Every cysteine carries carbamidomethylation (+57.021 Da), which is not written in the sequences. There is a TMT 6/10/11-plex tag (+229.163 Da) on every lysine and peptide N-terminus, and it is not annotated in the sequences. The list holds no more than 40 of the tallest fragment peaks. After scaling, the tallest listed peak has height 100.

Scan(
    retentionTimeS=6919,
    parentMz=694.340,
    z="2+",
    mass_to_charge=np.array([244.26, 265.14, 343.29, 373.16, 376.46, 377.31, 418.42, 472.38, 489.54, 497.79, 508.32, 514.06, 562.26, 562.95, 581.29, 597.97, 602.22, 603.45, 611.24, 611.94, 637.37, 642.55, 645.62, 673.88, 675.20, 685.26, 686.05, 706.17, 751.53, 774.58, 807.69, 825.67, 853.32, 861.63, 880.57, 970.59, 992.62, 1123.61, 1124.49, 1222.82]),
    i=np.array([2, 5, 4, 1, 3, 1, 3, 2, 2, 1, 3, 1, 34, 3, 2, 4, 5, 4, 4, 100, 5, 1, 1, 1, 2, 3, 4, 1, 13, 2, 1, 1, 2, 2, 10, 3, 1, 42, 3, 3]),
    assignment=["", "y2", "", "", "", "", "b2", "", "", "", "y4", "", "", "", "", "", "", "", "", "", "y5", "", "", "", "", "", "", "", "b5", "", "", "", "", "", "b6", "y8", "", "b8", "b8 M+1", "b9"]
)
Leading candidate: GMYGIENEVF
ID confidence: 0.99
Also possible: none
Modifications: only the fixed ones
Chemical formula: C60[13C]4H95N12[15N]O19S
Monoisotopic mass: 1386.6692 Da
Intensity explained: 32%
Backbone bonds with an ion: 5 of 9
Source protein: L-lactate dehydrogenase B chain (Ldhb, P16125)
Location: 280-289
Taxon: Mus musculus
Specificity: one end was not made by the enzyme
Residues whose order the peaks leave open: G1-M2, Y3-I5, N7-E8

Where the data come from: Material from Mus musculus was analysed. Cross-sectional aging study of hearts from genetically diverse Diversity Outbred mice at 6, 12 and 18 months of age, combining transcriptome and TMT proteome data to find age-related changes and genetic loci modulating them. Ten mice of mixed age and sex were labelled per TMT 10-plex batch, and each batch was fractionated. Sample details: strain: Diversity Outbred; material: heart; mixed in run: 10 mice of ages 6, 12 and 18 months, both sexes. Protease: trypsin. Instrument and fragmentation method: Orbitrap Fusion, CID. Low-resolution MS/MS; allow 0.5 m/z on fragment masses.